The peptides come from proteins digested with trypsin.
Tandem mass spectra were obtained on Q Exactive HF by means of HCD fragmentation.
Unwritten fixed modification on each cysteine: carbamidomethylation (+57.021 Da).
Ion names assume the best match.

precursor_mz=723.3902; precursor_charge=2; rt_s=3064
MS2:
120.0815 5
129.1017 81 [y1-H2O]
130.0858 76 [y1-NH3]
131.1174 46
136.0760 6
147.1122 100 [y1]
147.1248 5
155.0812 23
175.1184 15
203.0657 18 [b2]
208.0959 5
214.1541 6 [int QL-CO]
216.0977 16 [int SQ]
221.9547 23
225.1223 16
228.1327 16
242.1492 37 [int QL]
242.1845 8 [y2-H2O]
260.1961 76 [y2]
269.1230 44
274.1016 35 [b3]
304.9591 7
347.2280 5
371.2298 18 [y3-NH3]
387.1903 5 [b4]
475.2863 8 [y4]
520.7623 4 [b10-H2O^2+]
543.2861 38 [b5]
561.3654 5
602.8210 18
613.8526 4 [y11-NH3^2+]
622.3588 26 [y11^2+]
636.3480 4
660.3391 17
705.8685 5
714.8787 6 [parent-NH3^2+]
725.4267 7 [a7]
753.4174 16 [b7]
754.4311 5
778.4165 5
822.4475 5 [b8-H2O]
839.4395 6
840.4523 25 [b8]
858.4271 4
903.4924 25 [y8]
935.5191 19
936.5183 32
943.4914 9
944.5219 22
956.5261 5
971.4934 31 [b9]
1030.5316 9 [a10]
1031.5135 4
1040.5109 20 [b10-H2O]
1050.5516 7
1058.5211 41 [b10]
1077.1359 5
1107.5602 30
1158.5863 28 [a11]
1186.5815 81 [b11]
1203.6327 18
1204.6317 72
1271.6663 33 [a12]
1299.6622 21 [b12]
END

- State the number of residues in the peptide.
  13 amino acid residues.

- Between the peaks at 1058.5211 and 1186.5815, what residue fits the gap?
  Measured gap 128.0604 versus residue mass 128.0586: a match to glutamine (Q).

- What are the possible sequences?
  SDALRPLSMSQLK - 0.99

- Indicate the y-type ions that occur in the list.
  y1, y2, y4, y8 and y11.

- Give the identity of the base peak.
  m/z 147.1122 corresponds to y1, i.e. the last residue (K), charge 1+.

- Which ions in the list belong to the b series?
  b2, b3, b4, b5, b7, b8, b9, b10, b11 and b12.